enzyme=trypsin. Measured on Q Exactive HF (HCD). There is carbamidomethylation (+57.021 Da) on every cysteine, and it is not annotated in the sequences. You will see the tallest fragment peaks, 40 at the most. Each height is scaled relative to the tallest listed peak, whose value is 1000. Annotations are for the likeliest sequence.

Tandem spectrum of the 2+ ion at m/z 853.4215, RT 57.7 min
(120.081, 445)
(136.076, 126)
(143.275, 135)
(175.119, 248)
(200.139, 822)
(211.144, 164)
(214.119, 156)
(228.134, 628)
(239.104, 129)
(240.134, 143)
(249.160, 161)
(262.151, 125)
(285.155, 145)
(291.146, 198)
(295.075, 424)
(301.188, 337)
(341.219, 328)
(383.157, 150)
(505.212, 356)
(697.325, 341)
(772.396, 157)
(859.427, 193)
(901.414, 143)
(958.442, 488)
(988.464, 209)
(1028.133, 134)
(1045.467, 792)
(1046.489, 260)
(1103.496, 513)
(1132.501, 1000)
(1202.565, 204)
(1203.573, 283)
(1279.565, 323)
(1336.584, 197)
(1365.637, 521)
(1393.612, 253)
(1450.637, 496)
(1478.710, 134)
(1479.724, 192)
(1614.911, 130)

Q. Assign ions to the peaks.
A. 175.119 = y1 | 772.396 = y7 | 859.427 = y8 | 988.464 = y9 | 1103.496 = y10 | 1365.637 = y12 | 1478.710 = y13 | 228.134 = b2 | 341.219 = b3 | 1202.565 = b11 | 200.139 = a2 | 136.076 = imm. Y | 1203.573 = b11 isotope | 1479.724 = y13 isotope

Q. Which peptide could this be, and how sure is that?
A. NILYVDESGNPESIR, 99%

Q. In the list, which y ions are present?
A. y1, y7, y8, y9, y10, y12 and y13.

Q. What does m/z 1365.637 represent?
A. m/z 1365.637, ion y12, the last 12 residues (YVDESGNPESIR), charge 1+.